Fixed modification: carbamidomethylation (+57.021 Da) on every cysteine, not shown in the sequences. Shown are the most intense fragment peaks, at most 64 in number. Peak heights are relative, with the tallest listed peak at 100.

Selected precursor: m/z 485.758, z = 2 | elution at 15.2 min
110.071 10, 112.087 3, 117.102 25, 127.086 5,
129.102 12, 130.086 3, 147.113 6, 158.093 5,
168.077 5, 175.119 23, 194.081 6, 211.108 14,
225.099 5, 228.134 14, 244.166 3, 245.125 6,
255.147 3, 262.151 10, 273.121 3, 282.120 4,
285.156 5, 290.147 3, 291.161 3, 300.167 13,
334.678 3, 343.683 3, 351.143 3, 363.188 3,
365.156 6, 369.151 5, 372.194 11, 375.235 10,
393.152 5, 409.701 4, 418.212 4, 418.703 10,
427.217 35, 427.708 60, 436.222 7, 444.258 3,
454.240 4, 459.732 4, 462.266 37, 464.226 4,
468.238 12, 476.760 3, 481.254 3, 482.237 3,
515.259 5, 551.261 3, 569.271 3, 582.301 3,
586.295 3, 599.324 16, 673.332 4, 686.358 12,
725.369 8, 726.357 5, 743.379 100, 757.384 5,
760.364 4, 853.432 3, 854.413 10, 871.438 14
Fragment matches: 175.12 [y1]; 262.15 [y2]; 375.24 [y3]; 462.27 [y4]; 599.32 [y5]; 300.17 [y5^2]; 686.36 [y6]; 343.68 [y6^2]; 743.38 [y7]; 871.44 [y8]; 436.22 [y8^2]; 228.13 [b2]; 285.16 [b3]; 158.09 [y1-NH3]; 245.13 [y2-NH3]; 444.26 [y4-H2O]; 582.30 [y5-NH3]; 291.16 [y5-H2O^2]; 334.68 [y6-H2O^2]; 725.37 [y7-H2O]; 726.36 [y7-NH3]; 363.19 [y7-H2O^2]; 853.43 [y8-H2O]; 854.41 [y8-NH3]; 427.22 [y8-H2O^2]; 427.71 [y8-NH3^2]; 211.11 [b2-NH3]; 225.10 [int SH]; 273.12 [int QGS]; 282.12 [int GSH]; 369.15 [int GSHS]; 110.07 [immonium H]; 112.09 [immonium R-NH3]
Sequence: VQGSHSLSR (0.99)
Modified residues: none | Formula: C39H67N15O14 | Calculated monoisotopic mass: 969.4992 Da | Protein: Tectonin beta-propeller repeat-containing protein 1 (TECPR1, Q7Z6L1) | Residues: 1096-1104 | Measured neutral mass: 969.501 Da

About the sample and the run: Source species: Homo sapiens. Recorded for this sample: clinical group: histologically normal; time: adult; material: CD8+ T cells; extract: SDS-PAGE gel protein fractionation; method: gel fractionation, LTQ Orbitrap Elite; fraction: 06. The proteins were cleaved with trypsin. Fragmentation by HCD.